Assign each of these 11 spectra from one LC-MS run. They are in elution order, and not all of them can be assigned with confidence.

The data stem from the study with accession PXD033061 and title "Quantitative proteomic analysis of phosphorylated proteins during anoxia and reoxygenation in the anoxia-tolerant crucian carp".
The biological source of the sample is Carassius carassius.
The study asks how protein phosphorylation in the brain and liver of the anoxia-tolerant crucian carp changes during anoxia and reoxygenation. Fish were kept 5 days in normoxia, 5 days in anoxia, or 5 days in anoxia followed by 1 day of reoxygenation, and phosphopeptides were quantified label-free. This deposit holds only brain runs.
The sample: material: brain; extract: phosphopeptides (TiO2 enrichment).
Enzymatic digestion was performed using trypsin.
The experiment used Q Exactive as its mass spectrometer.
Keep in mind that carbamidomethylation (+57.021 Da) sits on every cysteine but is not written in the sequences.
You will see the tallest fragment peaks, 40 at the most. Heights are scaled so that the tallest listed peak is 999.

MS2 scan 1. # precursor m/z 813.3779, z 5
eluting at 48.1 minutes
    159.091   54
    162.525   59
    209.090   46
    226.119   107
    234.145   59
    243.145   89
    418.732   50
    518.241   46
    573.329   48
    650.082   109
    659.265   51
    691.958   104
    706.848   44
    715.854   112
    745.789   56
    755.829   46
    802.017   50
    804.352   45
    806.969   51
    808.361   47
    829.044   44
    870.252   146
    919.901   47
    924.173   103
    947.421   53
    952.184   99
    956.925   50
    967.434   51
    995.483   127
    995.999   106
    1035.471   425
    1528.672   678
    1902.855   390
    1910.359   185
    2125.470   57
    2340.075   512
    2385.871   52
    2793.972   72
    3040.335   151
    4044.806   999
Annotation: none
Candidate peptides: unassigned

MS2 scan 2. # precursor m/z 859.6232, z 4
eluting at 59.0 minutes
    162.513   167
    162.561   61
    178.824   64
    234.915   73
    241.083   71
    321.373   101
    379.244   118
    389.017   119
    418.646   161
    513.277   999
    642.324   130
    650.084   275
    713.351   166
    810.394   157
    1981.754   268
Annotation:
513.28,y5
642.32,y6 +E
713.35,y7 +A
379.24,b3 +KLH
Candidate peptides: {"KLHPESENATLSGGEDEVSQDTS[+79.9663]CAAEPGPSR": 0.15, "KLHPESENATLSGGEDEVS[+79.9663]QDTSCAAEPGPSR": 0.10, "KLHPES[+79.9663]ENATLSGGEDEVSQDTSCAAEPGPSR": 0.10, "KLHPESENATLS[+79.9663]GGEDEVSQDTSCAAEPGPSR": 0.10}

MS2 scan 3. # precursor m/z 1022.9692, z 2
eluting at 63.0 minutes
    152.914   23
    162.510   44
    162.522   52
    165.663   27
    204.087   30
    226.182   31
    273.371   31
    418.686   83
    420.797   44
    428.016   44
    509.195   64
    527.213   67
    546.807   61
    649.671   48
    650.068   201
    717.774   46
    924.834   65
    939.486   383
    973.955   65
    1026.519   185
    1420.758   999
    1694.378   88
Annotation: none
Candidate peptides: unassigned

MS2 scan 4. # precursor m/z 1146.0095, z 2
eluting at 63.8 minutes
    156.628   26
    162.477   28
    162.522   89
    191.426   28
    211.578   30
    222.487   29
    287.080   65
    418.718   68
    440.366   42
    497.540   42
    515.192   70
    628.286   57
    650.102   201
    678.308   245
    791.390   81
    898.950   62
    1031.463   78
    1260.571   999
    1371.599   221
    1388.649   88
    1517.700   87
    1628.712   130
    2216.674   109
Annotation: none
Candidate peptides: no confident match

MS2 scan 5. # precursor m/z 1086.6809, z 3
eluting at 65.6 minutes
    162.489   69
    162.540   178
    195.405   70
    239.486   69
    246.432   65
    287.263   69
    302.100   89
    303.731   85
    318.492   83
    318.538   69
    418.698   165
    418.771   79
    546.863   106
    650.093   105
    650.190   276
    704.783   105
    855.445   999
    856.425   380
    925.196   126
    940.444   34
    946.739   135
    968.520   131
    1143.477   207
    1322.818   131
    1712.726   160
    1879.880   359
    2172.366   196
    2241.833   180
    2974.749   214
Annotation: none
Candidate peptides: not identified

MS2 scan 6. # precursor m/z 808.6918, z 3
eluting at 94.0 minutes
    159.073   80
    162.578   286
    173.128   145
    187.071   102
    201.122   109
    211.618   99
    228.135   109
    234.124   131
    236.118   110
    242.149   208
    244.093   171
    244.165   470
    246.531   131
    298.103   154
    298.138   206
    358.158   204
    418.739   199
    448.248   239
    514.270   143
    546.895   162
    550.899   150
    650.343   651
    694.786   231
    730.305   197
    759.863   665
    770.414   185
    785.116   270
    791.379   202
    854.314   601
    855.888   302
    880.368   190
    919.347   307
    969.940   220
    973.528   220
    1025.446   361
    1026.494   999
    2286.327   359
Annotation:
244.17,y2 +PK
448.25,y4 +GF
1026.49,y9
969.94,y17 2+
242.15,b3 +AGI
358.16,internal-IED
Candidate peptides: {"AGIEDLESVESTS[+79.9663]PSEQHGFPK": 0.40, "AGIEDLESVES[+79.9663]TSPSEQHGFPK": 0.10}

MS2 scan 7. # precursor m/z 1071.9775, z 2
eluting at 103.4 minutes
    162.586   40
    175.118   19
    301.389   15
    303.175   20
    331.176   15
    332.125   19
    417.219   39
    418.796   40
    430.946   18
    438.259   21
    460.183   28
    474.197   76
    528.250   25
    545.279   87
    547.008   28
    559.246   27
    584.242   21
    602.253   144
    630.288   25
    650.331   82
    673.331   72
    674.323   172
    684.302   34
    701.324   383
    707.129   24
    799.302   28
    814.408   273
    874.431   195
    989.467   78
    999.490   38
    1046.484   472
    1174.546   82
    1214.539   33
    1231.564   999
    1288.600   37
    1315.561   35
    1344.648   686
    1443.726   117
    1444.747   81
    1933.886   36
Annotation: none
Candidate peptides: none found

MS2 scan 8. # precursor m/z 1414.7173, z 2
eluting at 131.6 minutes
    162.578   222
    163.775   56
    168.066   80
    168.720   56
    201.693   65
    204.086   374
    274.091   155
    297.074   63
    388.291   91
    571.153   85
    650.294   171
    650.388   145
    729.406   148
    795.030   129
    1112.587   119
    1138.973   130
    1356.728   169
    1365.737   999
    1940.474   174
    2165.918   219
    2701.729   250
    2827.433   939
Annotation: none
Candidate peptides: not identified

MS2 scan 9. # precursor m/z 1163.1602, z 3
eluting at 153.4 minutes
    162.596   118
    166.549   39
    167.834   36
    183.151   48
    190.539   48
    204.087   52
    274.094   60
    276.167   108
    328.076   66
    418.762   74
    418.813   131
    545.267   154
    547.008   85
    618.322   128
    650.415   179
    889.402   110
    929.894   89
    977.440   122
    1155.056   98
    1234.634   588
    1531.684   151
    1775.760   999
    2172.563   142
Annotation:
276.17,y2 +TR
545.27,y5 +GPD
1531.68,b13
929.89,y17-H3PO4 2+
Candidate peptides: {"YFDDEFTAQTITVTPPDQYDS[+79.9663]LDAEGPDTR": 0.20, "YFDDEFTAQTITVT[+79.9663]PPDQYDSLDAEGPDTR": 0.15, "YFDDEFTAQTITVTPPDQY[+79.9663]DSLDAEGPDTR": 0.10}

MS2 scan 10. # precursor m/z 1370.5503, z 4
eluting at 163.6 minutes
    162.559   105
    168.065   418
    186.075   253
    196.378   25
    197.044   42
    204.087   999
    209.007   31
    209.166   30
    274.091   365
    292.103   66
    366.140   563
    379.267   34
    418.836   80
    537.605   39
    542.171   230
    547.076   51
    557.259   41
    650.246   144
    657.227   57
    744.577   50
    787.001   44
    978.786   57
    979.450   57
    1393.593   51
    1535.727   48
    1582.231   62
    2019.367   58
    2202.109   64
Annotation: none
Candidate peptides: no reliable match

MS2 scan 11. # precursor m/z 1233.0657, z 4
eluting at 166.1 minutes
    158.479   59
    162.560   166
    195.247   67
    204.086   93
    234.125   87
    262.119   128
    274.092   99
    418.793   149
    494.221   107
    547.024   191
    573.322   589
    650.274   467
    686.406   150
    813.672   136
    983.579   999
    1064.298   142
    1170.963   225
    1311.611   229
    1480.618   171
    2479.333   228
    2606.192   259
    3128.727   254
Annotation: none
Candidate peptides: unidentified